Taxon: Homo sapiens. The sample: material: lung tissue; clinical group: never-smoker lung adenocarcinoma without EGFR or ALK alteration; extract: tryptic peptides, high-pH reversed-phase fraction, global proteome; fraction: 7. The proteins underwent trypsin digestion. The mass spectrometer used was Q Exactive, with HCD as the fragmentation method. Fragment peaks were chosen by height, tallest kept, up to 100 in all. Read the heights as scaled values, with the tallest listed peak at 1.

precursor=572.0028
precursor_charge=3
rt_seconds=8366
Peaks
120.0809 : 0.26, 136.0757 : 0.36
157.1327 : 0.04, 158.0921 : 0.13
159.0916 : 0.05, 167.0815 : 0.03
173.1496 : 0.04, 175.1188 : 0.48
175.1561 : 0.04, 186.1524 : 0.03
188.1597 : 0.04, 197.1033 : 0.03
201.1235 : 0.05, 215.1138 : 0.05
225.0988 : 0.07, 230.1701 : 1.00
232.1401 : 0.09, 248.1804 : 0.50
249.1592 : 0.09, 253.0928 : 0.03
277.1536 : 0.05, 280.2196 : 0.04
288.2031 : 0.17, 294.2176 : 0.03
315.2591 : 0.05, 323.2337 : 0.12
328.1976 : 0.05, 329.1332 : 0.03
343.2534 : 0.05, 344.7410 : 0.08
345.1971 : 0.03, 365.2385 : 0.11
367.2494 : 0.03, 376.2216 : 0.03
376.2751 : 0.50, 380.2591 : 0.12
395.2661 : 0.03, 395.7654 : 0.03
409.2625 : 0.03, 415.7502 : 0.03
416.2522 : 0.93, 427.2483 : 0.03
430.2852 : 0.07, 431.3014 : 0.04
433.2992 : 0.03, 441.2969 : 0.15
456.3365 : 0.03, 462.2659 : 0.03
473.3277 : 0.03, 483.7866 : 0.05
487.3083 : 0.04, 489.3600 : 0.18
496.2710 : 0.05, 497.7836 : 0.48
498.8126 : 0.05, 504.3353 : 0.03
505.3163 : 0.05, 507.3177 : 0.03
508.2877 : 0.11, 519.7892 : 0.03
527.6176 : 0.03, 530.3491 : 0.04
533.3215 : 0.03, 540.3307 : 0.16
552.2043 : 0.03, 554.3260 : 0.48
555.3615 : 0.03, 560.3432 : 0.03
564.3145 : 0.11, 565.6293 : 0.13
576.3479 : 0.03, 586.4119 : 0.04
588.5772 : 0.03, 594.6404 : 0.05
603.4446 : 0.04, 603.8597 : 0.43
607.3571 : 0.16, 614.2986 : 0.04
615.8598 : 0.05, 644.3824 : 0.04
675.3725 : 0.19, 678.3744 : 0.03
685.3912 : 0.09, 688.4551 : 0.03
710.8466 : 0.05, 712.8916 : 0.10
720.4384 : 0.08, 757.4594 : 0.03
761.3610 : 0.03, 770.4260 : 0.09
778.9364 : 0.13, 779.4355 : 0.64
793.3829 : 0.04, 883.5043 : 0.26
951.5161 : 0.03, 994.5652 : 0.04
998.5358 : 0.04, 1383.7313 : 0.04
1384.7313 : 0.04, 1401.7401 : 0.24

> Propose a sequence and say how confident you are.
[TMT6plex]-K[TMT6plex]EDYIVYLGR
Chance of being right: 99%
Close rivals: n/a

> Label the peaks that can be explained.
y1 175.1188; y2 232.1401; y4 508.2877; y5 607.3571; y6 720.4384; y7 883.5043; y8 998.5358; b1²⁺ 294.2176; b3²⁺ 416.2522; b4 994.5652; b4²⁺ 497.7836; b5²⁺ 554.3260; b6²⁺ 603.8597; b7²⁺ 685.3912; y1-NH3 158.0921; y2-NH3 215.1138; y3-NH3 328.1976; internal-YIV 376.2216; immonium Y 136.0757; cleaved tag 230.1701

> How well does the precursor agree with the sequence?
Theoretical m/z 572.0028; mass error -0.1 ppm.

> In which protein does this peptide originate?
Urokinase-type plasminogen activator (PLAU, P00749), residues 232 to 241.

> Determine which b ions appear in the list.
b1, b3, b4, b5, b6 and b7.